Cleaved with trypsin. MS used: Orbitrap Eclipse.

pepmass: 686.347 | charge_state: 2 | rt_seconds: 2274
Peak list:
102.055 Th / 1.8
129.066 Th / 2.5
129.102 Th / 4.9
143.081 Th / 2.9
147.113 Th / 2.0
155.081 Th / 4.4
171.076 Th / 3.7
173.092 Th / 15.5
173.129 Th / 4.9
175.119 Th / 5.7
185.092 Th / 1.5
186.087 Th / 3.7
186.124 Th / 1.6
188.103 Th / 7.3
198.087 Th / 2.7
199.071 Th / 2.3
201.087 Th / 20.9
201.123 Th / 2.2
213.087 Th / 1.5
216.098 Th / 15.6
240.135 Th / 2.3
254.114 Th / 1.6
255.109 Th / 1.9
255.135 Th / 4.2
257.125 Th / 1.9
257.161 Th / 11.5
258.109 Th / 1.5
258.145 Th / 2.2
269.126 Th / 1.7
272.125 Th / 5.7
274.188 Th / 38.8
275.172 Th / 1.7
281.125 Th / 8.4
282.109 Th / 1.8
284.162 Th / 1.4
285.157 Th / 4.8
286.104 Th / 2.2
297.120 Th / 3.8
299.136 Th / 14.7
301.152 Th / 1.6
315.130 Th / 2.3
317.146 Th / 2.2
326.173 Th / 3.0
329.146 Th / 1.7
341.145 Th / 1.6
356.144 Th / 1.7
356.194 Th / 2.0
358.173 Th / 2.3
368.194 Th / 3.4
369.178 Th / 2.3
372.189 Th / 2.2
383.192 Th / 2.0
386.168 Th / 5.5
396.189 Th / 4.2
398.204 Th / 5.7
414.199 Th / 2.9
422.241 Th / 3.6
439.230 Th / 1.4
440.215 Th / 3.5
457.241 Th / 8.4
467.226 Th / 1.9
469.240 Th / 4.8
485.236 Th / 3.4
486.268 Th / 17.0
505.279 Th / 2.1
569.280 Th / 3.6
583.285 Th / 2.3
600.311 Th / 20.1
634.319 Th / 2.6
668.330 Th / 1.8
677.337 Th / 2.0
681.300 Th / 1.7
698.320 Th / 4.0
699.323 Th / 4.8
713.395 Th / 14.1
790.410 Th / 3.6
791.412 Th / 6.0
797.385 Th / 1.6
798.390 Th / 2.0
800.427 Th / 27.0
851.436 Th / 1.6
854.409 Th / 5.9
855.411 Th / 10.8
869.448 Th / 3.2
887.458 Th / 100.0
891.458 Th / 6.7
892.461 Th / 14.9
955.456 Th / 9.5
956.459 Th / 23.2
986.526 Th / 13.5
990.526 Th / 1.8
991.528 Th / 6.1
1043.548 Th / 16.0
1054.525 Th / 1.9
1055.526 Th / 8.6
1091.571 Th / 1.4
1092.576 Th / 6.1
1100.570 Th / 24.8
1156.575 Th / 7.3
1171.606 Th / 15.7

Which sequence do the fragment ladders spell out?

The precursor ion (m/z 686.347, charge 2+) has a neutral mass of 1370.679 Da.

y-ion series, C-terminus onward, starting at 19.018 (water plus a proton):
y1 175.119: +156.101 = R
y2 274.188: +99.069 = V
y4 486.268: +212.080 = a mass that would fit D + P
y5 600.311: +114.043 = N
y6 713.395: +113.084 = L/I
y7 800.427: +87.032 = S
y8 887.458: +87.031 = S
y9 986.526: +99.068 = V
y10 1043.548: +57.022 = G
y11 1100.570: +57.022 = G
y12 1171.606: +71.036 = A
From: last y ion; to: whole peptide (MH+); difference: 200.08 = a mass that would fit A + E

The b-ion series, read from the N-terminus, with a start of 1.007 (one proton):
b2 201.087: +200.080 = a mass that would fit A + E
b3 272.125: +71.038 = A
b4 329.146: +57.021 = G
b5 386.168: +57.022 = G
b6 485.236: +99.068 = V

These steps get as far as [200.080 Da]AGGVSSLN[212.080 Da]VR, leaving the gaps open. L = Leu or Ile.

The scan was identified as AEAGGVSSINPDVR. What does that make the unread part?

200.080 Da is AE, whose residues add up to 200.080.
212.080 Da is PD, whose residues add up to 212.080.
Total: 1370.679 Da calculated, 1370.679 Da from the precursor.

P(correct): 99%
Ion assignments: 175.119: y1 +R | 274.188: y2 +V | 486.268: y4 +PD | 600.311: y5 +N | 713.395: y6 +I | 800.427: y7 +S | 887.458: y8 +S | 986.526: y9 +V | 1043.548: y10 +G | 1100.570: y11 +G | 1171.606: y12 +A | 201.087: b2 +AE | 272.125: b3 +A | 329.146: b4 +G | 386.168: b5 +G | 485.236: b6 +V | 257.161: y2-NH3 | 372.189: y3-NH3 | 469.240: y4-NH3 | 583.285: y5-NH3 | 869.448: y8-H2O | 254.114: b3-H2O | 467.226: b6-H2O | 173.092: a2 | 301.152: a4 | 358.173: a5 | 457.241: a6 | 677.337: p-H2O++ | 129.066: int. AG | 173.129: int. SI-CO | 185.092: int. PD-CO | 186.087: int. AGG | 201.123: int. SI | 213.087: int. PD | 258.109: int. EAG | 285.157: int. AGGV | 315.130: int. EAGG | 440.215: int. INPD | 102.055: imm. E
Looks chimeric with: NTTVTGVEM[Oxidation]FQK, 2+, precursor 685.83. Ions: 147.113: y1 | 216.098: b2 | 275.172: y2 | 317.146: b3 | 422.241: y3 | 698.320: y5 | 797.385: y6 | 854.409: y7 | 955.456: y8 | 1054.525: y9